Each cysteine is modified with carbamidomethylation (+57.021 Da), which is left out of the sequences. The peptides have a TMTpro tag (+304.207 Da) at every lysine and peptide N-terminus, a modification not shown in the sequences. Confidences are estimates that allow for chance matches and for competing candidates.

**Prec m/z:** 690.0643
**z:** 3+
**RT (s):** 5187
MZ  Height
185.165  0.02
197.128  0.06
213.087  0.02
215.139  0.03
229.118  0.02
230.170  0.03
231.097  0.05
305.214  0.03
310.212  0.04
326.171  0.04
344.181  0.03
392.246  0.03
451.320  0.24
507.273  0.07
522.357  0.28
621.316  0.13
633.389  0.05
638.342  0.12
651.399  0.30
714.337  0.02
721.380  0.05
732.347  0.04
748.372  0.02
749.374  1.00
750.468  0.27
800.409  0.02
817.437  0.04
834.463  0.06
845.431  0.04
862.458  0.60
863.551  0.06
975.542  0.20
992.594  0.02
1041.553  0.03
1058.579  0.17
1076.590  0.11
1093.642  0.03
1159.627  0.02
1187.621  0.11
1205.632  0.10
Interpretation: SDNQILTEIVEAK
Estimated probability: 99%
Mods: only the fixed ones
Molecular formula: C78[13C]14H156N18[15N]4O30
Matched intensity: 92%
Bond coverage: 12 of 12
Neutral mass: 2067.171 Da
Order not shown by the fragments: none
Ions assigned: 197.128: internal LT-H2O, 213.087: internal TE-H2O, 215.139: internal LT, 229.118: internal VE, 231.097: internal TE, 305.214: whole tag, 326.171: internal LTE-H2O, 344.181: internal LTE, 392.246: b1, 451.320: y1, 507.273: b2, 522.357: y2, 621.316: b3, 633.389: y3-H2O, 651.399: y3, 721.380: a4, 732.347: b4-NH3, 749.374: b4, 750.468: y4, 834.463: a5, 845.431: b5-NH3, 862.458: b5, 863.551: y5, 975.542: b6, 992.594: y6, 1058.579: b7-H2O, 1076.590: b7, 1093.642: y7, 1187.621: b8-H2O, 1205.632: b8

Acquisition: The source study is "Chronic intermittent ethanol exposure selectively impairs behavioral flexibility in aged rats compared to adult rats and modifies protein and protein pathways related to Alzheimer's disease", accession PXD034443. Source organism: Rattus norvegicus. The sample: material: hippocampus; time: young adult (8 weeks old at start); tmt mix: ethanol gavage and water gavage rats; fraction: 21. Digestion was done with trypsin. Which instrument? Q Exactive HF.